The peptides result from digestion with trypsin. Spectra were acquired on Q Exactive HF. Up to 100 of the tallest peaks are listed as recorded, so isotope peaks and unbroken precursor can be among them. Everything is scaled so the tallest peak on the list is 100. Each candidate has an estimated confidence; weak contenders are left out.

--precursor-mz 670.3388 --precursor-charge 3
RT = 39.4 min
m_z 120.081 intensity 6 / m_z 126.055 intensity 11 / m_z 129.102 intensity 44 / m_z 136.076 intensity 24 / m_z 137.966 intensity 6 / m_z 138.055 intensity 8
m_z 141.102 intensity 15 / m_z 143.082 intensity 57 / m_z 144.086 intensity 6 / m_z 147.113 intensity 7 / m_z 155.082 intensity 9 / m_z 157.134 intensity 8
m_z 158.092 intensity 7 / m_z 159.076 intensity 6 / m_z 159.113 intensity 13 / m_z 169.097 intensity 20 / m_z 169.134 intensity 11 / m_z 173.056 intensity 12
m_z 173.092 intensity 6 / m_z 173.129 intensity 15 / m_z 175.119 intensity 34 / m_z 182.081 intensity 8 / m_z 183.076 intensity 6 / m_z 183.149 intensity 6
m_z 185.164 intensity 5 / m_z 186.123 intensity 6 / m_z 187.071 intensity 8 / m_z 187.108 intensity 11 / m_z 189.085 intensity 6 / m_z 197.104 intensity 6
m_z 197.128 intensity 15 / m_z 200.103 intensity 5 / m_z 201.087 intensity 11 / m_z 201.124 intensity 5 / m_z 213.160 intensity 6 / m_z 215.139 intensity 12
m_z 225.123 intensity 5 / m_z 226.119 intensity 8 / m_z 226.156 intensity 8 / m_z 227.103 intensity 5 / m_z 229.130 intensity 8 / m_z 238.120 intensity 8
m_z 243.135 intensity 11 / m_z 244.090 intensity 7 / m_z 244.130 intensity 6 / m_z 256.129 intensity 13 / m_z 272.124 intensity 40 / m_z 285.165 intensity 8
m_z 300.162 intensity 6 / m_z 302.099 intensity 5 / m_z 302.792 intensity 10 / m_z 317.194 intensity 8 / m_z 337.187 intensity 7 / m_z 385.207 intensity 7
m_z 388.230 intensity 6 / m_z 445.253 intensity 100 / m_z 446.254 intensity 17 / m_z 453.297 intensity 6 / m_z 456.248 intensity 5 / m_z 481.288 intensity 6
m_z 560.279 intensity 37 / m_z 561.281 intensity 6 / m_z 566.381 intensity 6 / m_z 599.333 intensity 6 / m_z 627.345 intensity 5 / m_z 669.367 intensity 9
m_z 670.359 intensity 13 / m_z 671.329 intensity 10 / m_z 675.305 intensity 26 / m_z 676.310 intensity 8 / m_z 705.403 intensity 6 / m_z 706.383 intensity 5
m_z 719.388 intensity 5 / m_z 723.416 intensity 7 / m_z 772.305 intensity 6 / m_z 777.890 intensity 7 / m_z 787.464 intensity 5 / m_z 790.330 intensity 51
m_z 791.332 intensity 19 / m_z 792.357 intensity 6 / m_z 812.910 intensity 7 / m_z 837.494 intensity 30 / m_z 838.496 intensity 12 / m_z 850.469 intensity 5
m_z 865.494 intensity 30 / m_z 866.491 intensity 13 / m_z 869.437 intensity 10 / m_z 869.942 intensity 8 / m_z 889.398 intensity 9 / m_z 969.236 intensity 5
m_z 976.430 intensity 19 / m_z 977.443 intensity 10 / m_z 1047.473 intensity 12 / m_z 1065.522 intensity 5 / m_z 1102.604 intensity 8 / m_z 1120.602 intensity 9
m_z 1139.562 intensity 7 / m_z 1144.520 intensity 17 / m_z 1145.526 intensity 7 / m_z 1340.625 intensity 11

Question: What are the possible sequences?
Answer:
* AAELAGRPVPASVDDDGAAAR, probability 99%

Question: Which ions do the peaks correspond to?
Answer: 445.253 [y5]; 143.082 [b2]; 790.330 [y8]; 272.124 [b3]; 560.279 [y6]; 175.119 [y1]; 837.494 [a9]; 865.494 [b9]; 675.305 [y7]; 169.097 [internal-PA]; 791.332 [y8 iso1]; 976.430 [y10]; 446.254 [y5 iso1]; 1144.520 [y12]; 141.102 [internal-PA-CO]; 197.128 [internal-PV]; 159.113 [internal-SV-CO]; 256.129 [internal-PAS]; 866.491 [b9 iso1]; 1047.473 [y11]; 215.139 [internal-EL-CO]; 173.056 [internal-DG]; 838.496 [a9 iso1]; 201.087 [internal-AE]; 169.134 [internal-PV-CO]; 1340.625 [y14]; 243.135 [internal-EL]; 187.108 [internal-SV]; 869.437 [y18 2+]; 889.398 [y9]; 1120.602 [b12]; 229.130 [y2-NH3]; 238.120 [internal-PAS-H2O]; 317.194 [y3]; 676.310 [y7 iso1]; 869.942 [y18 2+ iso1]; 285.165 [internal-AGR]; 1102.604 [b12-H2O]; 385.207 [b4]; 1145.526 [y12 iso1]; 812.910 [y17 2+]; 244.090 [internal-DGA]; 158.092 [y1-NH3]; 144.086 [b2 iso1]; 159.076 [internal-AS]; 173.092 [internal-AE-CO]; 244.130 [a3]; 561.281 [y6 iso1]; 388.230 [y4]; 300.162 [y3-NH3]; 183.076 [internal-AE-H2O]; 225.123 [internal-EL-H2O]; 456.248 [b5]; 200.103 [internal-GAA]